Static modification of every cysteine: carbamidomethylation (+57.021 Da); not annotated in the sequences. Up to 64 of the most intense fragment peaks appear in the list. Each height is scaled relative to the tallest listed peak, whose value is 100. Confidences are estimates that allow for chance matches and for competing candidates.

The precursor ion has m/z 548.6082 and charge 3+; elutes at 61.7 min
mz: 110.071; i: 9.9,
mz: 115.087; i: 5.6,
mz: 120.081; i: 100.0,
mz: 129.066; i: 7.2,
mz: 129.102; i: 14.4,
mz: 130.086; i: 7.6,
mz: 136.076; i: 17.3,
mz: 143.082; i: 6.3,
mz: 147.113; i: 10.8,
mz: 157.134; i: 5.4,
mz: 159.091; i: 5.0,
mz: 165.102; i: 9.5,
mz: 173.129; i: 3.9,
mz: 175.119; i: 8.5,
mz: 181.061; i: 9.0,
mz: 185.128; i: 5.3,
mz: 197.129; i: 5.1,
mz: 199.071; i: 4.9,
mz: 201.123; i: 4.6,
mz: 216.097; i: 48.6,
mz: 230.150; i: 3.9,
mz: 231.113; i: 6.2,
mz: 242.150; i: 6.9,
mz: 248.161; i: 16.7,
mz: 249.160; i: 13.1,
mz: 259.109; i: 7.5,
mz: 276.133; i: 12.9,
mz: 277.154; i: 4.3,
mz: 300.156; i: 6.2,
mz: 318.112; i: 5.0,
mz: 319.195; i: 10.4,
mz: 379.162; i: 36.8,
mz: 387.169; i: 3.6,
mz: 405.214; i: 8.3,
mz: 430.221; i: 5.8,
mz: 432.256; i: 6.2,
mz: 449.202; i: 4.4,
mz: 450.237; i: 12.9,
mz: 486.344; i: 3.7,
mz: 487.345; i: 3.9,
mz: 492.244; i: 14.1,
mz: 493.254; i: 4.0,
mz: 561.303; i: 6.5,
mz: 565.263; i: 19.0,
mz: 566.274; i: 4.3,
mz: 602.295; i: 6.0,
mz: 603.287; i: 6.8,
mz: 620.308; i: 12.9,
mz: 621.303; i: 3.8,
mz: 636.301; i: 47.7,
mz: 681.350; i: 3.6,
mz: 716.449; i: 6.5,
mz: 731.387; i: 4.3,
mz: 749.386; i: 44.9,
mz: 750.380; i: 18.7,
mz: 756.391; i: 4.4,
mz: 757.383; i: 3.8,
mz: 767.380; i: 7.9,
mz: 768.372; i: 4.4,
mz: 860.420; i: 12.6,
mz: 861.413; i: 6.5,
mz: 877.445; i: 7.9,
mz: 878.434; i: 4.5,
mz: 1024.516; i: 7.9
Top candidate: SQYLQFQLADMATK, almost certain, 99%
PTMs: none
Formula: C73H114N18O23S
Matched intensity: 75%
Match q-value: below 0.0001
Protein: Isobutyryl-CoA dehydrogenase, mitochondrial (Acad8, Q9D7B6)
Taxon: Mus musculus
Precursor neutral mass: 1642.803 Da
Peaks accounted for: 120.081 F immonium | 129.102 y1-H2O | 130.086 y1-NH3 | 136.076 Y immonium | 147.113 y1 | 157.134 internal LA-CO | 185.128 internal LA | 199.071 b2-NH3 | 216.097 b2 | 230.150 y2-H2O | 242.150 internal LQ | 248.161 y2 | 249.160 internal YL-CO | 276.133 internal QF | 277.154 internal YL | 300.156 internal LAD | 318.112 internal ADM | 319.195 y3 | 379.162 b3 | 405.214 internal QYL | 430.221 y8-H2O^2 | 450.237 y4 | 492.244 b4 | 565.263 y5 | 602.295 b5-H2O | 603.287 b5-NH3 | 620.308 b5 | 636.301 y6 | 731.387 y7-H2O | 749.386 y7 | 767.380 b6 | 860.420 y8-NH3 | 877.445 y8 | 1024.516 y9

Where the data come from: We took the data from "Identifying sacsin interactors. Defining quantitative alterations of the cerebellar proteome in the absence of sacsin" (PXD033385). Species in the dataset: Homo sapiens and Mus musculus. Recorded for this sample: strain: C57BL/6; material: cerebellum; genotype: wild type; extract: whole tissue lysate (8 M urea); method: Orbitrap Exploris 480. Enzyme: trypsin. The data were collected using HCD fragmentation.